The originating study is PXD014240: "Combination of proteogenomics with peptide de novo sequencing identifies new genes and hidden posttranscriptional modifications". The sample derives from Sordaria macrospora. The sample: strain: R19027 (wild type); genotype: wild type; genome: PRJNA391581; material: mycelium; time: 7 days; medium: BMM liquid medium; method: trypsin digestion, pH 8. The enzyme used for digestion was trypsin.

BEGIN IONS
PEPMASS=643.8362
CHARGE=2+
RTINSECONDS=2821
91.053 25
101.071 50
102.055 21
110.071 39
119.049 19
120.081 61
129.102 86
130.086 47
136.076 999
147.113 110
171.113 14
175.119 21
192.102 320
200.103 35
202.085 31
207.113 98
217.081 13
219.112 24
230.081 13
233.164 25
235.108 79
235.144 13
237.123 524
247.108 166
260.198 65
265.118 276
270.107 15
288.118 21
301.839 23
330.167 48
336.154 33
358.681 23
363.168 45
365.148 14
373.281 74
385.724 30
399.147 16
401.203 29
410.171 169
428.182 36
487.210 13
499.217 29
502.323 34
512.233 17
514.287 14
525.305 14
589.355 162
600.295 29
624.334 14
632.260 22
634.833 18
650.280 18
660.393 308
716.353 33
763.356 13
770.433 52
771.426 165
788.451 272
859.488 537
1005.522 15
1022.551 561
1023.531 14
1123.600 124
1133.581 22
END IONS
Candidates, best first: {"YTYAQASELLK": "99%"}
Modifications: none; Chemical formula: C59H91N13O19; Precursor mass error: +1.9 ppm; Intensity explained: 86%; Cleavages seen: 10 of 10; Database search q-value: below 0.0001; From protein: Nudix hydrolase domain-containing protein (SMACR_02487, A0A8S8ZLI0); Protein's organism: Sordaria macrospora; Termini: one end was not made by the enzyme; Order not fixed by the main ion series: none
Peak annotations: 101.071: Q immonium; 102.055: E immonium; 129.102: y1-H2O; 130.086: y1-NH3; 136.076: Y immonium; 147.113: y1; 200.103: int AQ; 207.113: int YA-CO; 217.081: int SE; 235.108: int YA; 237.123: a2; 247.108: b2-H2O; 260.198: y2; 265.118: b2; 270.107: int ASE-H2O; 288.118: int ASE; 330.167: int SEL; 336.154: int TYA; 363.168: int YAQ; 373.281: y3; 385.724: y7-H2O^2; 401.203: int ASEL; 410.171: b3-H2O; 428.182: b3; 499.217: b4; 502.323: y4; 589.355: y5; 634.833: precursor-H2O^2; 660.393: y6; 770.433: y7-H2O; 771.426: y7-NH3; 788.451: y7; 859.488: y8; 1005.522: y9-NH3; 1022.551: y9; 1123.600: y10